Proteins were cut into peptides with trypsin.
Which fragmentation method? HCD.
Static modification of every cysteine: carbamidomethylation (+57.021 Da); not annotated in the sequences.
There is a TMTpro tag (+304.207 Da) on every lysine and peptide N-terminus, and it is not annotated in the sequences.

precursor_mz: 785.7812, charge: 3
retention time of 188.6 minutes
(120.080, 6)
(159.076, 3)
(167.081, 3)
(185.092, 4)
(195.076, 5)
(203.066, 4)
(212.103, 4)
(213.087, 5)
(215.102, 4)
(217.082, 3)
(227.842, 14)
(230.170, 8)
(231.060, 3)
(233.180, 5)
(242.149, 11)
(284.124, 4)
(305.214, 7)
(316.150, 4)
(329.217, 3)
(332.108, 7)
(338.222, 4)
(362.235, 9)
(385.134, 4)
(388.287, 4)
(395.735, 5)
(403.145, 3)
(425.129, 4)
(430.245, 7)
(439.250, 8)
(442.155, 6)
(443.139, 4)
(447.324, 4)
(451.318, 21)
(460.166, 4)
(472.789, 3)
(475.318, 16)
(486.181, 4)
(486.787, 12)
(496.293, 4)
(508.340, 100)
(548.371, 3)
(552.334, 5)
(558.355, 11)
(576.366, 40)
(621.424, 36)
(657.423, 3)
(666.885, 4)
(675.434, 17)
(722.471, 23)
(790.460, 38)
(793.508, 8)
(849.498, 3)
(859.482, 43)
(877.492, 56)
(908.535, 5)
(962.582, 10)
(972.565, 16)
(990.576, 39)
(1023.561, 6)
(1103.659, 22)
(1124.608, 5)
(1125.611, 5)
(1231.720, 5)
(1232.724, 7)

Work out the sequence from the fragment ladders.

The neutral mass is 2354.322 Da for the 3+ precursor at m/z 785.7812.

The y-ion series, read from the C-terminus, with a start of 19.018 (water plus a proton):
y1 451.318: +432.300 = K(+304.21)
y2 508.340: +57.022 = G
y3 621.424: +113.084 = L/I
y4 722.471: +101.047 = T
y5 793.508: +71.037 = A
y6 908.535: +115.027 = D
y7 1023.561: +115.026 = D
y8 1124.608: +101.047 = T
Difference between MH+ and the last y ion: 1230.72 = a gap (residues unknown)

b-ion series, N-terminus onward, starting at 1.007 (a proton):
b1 362.235: +361.228 = G with the terminal +304.21
b2 475.318: +113.083 = L/I
b3 576.366: +101.048 = T
b4 675.434: +99.068 = V
b5 790.460: +115.026 = D
b6 877.492: +87.032 = S
b7 990.576: +113.084 = L/I
b8 1103.659: +113.083 = L/I
b9 1231.720: +128.061 = Q

Sequence matched: GLTVDSILQTDDATLGK (theoretical mass 2354.319 Da). The ladders do not distinguish L from I.

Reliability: almost certain
Peak labels: 451.318: y1; 508.340: y2; 621.424: y3; 722.471: y4; 793.508: y5; 908.535: y6; 1023.561: y7; 1124.608: y8; 362.235: b1; 475.318: b2; 576.366: b3; 675.434: b4; 790.460: b5; 877.492: b6; 990.576: b7; 1103.659: b8; 1231.720: b9; 558.355: b3-H2O; 657.423: b4-H2O; 859.482: b6-H2O; 972.565: b7-H2O; 447.324: a2; 548.371: a3; 849.498: a6; 962.582: a7; 203.066: internal-DS; 215.102: internal-VD; 217.082: internal-TD; 231.060: internal-DD; 242.149: internal-LQ; 316.150: internal-TVD; 332.108: internal-TDD; 403.145: internal-TDDA; 460.166: internal-QTDD; 305.214: whole tag; 1125.611: y8+i; 1232.724: b9+i